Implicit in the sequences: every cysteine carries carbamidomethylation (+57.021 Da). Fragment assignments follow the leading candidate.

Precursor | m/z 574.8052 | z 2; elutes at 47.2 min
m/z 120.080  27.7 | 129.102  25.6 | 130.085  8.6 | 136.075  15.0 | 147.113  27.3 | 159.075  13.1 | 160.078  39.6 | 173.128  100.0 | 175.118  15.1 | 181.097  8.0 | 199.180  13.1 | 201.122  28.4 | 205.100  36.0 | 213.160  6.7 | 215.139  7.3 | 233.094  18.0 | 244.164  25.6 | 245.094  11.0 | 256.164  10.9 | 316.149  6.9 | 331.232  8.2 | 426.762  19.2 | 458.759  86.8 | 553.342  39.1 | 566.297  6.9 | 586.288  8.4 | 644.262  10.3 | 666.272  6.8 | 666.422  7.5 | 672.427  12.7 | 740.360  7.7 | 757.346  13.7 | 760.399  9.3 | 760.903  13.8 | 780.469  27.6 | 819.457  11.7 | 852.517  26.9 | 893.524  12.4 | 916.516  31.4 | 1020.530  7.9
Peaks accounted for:
147.113  y1
331.232  y3
672.427  y6
819.457  y7
916.516  y8
458.759  y8++
233.094  b2
129.102  y1-H2O
130.085  y1-NH3
852.517  y8-CH4SO
426.762  y8-CH4SO++
205.100  a2
566.297  p-NH3++
586.288  PM[Oxidation]LLD internal
Call: MTPM[Oxidation]LLDALK
Reliability: 99%
Chemical formula: C50H89N11O15S2
Calculated mass: 1147.5981 Da
Precursor error: -2.0 ppm
Matched intensity: 40%
Bonds covered: 5 of 9
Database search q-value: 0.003
Source protein: Zygote defective protein 9 (zyg-9, G5EEM5)
Protein's organism: Caenorhabditis elegans
Observed mass: 1147.596 Da
Residues whose order the peaks leave open: M1-T2, L5-D7, A8-L9

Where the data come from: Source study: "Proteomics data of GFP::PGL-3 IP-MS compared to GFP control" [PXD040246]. Organism: Caenorhabditis elegans. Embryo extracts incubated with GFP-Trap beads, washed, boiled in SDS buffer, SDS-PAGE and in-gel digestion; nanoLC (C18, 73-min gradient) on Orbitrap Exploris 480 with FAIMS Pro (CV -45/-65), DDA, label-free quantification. Recorded for this sample: material: embryos; treatment: heat stress (26 °C); extract: GFP-Trap immunoprecipitation. Enzyme used for proteolysis: trypsin. For these measurements the instrument was Orbitrap Exploris 480 and fragmentation was done by HCD.